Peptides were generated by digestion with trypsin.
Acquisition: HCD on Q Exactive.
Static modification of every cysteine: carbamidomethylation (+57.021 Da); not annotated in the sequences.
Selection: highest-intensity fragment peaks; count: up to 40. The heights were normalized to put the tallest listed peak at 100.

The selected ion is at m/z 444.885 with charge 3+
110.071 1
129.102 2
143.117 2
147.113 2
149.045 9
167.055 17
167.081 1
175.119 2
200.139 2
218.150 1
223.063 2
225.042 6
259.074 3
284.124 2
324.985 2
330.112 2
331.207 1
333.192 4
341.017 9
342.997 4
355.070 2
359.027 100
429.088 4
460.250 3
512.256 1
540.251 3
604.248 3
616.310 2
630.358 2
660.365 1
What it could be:
- RM[+15.9949]NGELPADWK [0.90]
PTMs: oxidation on M2
Theoretical neutral mass: 1331.6292 Da
Cleavages seen: 4 of 10
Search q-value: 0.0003
Ion assignments: 333.192 y2 | 540.251 b5-CH4SO | 604.248 b5 | 616.310 y5 | 129.102 y1-H2O | 147.113 y1